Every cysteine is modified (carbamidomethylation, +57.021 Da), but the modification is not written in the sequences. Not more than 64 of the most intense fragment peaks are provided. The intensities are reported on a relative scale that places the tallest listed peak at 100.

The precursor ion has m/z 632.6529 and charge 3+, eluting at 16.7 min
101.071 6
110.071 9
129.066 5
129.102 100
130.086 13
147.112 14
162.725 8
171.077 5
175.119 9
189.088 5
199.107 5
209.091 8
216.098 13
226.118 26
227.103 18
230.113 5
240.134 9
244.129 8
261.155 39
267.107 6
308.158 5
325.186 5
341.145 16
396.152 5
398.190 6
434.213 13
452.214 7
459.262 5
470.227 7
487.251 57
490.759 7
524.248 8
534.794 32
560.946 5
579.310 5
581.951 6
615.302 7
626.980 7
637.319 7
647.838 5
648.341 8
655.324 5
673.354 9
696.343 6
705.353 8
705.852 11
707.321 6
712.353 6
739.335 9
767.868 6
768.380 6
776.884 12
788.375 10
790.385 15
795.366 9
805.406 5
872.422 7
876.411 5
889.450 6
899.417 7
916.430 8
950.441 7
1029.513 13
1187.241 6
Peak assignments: 147.112 y1+ +K | 261.155 y2+ +N | 487.251 y4+ +PE | 244.129 y4++ | 673.354 y6+ +SV | 788.375 y7+ +D | 916.430 y8+ +Q | 1029.513 y9+ +L | 579.310 y10++ +K | 647.838 y11++ +H | 712.353 y12++ +E | 776.884 y13++ +E | 216.098 b2+ +TN | 739.335 b6+ | 434.213 b7++ +K | 490.759 b8++ +L | 705.353 b12++ | 129.102 y1-H2O+ | 130.086 y1-NH3+ | 470.227 y4-NH3+ | 899.417 y8-NH3+ | 767.868 y13-H2O++ | 768.380 y13-NH3++ | 889.450 y15-NH3++ | 696.343 b12-H2O++ | 626.980 parent-NH3+++ | 199.107 PE-CO internal | 209.091 PE-H2O internal | 227.103 PE internal | 267.107 EH internal | 341.145 PEN internal | 396.152 EEH internal | 524.248 KEEH internal | 101.071 imm. Q | 110.071 imm. H | 648.341 y11++ isotope | 705.852 b12++ isotope
Potential peptides:
#1 TNKEEHKLQDSVPENK (confidence 0.99)
Modified residues: none; Chemical formula: C79H130N24O30; Calculated monoisotopic mass: 1894.9385 Da; Mass error: -0.8 ppm; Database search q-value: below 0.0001; Protein match: Proliferation marker protein Ki-67 (MKI67, P46013); Protein positions: 3072-3087; Organism: Homo sapiens; Neutral mass: 1894.937 Da; Order taken from the database: T1-N2, S11-V12, P13-E14

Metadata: Species: Homo sapiens. Digest: trypsin. The instrument was Orbitrap Exploris 240, and the fragmentation method was HCD.